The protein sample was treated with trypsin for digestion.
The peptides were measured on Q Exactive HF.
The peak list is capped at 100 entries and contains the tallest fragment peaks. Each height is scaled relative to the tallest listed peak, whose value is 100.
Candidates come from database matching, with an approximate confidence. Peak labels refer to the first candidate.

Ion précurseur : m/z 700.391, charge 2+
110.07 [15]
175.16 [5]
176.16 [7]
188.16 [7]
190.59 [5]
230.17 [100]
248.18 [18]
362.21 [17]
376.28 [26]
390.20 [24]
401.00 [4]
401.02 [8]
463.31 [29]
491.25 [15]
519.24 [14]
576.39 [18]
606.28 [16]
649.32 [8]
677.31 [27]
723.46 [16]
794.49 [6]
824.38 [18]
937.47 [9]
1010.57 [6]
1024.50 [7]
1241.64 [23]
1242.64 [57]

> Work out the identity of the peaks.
{"whole tag": 230.17, "a1": 362.21, "y1": 376.28, "b1": 390.20, "y2": 463.31, "a2": 491.25, "b2": 519.24, "y3": 576.39, "b3": 606.28, "a4": 649.32, "b4": 677.31, "y4": 723.46, "b5": 824.38, "b6": 937.47, "y7": 1010.57, "b7": 1024.50}

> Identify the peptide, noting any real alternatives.
[TMT6plex]-C[Carbamidomethyl]ESAFLSK[TMT6plex] [99%]

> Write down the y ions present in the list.
y1, y2, y3, y4 and y7.

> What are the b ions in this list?
b1, b2, b3, b4, b5, b6 and b7.

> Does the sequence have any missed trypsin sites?
There are none.